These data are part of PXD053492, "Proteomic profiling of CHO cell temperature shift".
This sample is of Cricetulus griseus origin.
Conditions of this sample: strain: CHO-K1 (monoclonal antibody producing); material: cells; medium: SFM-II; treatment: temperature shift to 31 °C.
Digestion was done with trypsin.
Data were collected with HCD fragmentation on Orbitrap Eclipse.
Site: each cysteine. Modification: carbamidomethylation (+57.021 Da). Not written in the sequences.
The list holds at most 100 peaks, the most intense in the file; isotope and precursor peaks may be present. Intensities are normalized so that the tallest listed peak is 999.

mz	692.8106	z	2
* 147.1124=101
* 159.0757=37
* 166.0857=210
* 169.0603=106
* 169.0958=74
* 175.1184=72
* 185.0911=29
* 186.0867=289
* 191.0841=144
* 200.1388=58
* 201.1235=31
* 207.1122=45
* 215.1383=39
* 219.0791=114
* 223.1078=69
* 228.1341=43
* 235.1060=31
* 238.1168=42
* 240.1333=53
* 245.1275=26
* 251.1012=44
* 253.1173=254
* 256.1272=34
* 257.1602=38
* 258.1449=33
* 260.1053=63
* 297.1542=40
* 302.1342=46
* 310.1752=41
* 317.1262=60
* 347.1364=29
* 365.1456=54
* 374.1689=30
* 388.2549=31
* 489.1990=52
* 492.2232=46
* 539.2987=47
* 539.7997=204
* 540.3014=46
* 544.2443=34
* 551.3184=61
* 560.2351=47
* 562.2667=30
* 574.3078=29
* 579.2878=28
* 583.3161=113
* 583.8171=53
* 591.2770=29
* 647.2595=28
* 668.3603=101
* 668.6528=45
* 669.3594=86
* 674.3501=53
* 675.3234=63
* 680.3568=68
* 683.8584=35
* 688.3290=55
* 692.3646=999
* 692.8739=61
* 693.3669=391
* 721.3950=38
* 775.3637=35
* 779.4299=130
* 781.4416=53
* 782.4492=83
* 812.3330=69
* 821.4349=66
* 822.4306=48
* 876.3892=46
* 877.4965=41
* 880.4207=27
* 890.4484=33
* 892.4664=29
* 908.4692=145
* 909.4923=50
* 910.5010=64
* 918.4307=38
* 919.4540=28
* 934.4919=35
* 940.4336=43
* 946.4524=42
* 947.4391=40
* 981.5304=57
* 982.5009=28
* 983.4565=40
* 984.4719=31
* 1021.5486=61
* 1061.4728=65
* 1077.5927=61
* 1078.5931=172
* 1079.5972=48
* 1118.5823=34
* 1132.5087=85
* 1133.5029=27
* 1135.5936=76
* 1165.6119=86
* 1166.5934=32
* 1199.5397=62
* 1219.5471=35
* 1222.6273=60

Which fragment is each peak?
166.09 y1 +F; 253.12 y2 +S; 812.33 y7; 940.43 y8 +K; 1199.54 y10 +MQ; 186.09 b2 +GQ; 317.13 b3 +M; 946.45 b8; 1061.47 b9 +D; 1132.51 b10 +A; 1219.55 b11 +S; 235.11 y2-H2O; 591.28 y10-H2O²⁺; 169.06 b2-NH3; 374.17 int. PFE; 489.20 int. PFED; 560.24 int. PFEDA; 1133.50 b10 isotope

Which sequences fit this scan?
GQMQKPFEDASF
Conf.: firm, 99%
Also possible: none in contention